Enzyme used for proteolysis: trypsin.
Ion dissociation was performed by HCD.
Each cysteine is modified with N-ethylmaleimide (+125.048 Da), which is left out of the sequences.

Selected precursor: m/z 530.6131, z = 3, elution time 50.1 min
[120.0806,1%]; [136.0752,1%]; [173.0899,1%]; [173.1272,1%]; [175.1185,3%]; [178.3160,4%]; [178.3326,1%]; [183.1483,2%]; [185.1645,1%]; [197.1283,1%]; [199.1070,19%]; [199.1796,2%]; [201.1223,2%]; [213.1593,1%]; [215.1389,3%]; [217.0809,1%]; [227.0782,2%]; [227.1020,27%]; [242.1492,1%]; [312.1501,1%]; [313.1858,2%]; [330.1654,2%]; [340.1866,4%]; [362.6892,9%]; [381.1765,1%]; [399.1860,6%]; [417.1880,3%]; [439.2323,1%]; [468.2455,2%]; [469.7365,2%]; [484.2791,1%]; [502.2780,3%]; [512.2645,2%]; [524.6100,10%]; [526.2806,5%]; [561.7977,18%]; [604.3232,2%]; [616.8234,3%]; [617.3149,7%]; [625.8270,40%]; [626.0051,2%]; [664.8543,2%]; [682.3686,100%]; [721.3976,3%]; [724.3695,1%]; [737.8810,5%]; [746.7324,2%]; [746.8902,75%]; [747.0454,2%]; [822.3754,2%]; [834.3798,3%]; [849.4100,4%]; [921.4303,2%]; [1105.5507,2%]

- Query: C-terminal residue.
  Arginine (R).

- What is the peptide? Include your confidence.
  PEIQALVDRETYR
Confidence: confident
Close rivals: none close

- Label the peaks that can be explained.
  y(1) 175.1185
y(3) 439.2323
y(5) 724.3695
y(5)++ 362.6892
y(7)++ 469.7365
y(8)++ 526.2806
y(9)++ 561.7977
y(10)++ 625.8270
y(11)++ 682.3686
y(12)++ 746.8902
b(2) 227.1020
b(3) 340.1866
b(4) 468.2455
y(6)-NH3 822.3754
y(9)-NH3 1105.5507
y(10)-H2O++ 616.8234
y(10)-NH3++ 617.3149
y(12)-H2O++ 737.8810
a(2) 199.1070
precursor-H2O+++ 524.6100
LV-CO internal 185.1645
LV internal 213.1593
IQ internal 242.1492
IQA internal 313.1858
imm(Y) 136.0752

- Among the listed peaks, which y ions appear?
  y1, y3, y5, y7, y8, y9, y10, y11 and y12.

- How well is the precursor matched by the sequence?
  We calculate m/z 530.6142, so the error is -2.2 ppm.

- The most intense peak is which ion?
  The signal at m/z 682.3686 is annotated y(11)++: the last 11 residues (IQALVDRETYR), charge 2+.

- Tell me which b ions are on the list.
  b2, b3 and b4.